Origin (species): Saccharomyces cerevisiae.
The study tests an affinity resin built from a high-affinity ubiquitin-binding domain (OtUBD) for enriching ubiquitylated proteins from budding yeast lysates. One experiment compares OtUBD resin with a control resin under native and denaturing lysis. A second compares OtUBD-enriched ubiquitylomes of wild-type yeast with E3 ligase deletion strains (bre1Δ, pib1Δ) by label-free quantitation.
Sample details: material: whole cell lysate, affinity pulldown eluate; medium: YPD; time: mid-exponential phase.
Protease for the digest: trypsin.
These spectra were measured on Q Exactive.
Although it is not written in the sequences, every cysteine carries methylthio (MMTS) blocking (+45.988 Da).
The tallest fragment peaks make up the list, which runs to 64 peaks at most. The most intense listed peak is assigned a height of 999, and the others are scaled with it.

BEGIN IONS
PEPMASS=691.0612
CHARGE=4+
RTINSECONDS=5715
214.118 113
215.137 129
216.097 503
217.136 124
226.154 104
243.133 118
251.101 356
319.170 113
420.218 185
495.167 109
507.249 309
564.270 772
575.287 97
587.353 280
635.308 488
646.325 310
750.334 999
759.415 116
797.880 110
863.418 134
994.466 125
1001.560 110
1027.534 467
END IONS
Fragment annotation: 750.33: y8, 564.27: y6, 216.10: b2, 635.31: y7, 507.25: y5, 420.22: y4, 863.42: y9, 994.47: y10, 319.17: y3
Plausible peptides:
1. SQTSQTCSEEHKYVIMIDAGSTGSR (prob. 0.90)
Calculated mass: 2760.2153 Da | Precursor error: +0.1 ppm | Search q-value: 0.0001 | Protein: Guanosine-diphosphatase (GDA1, P32621) | Protein positions: 81-105 | Neutral mass: 2760.216 Da | Order not shown by the fragments: S1-Q2, T3-I15, G23-R25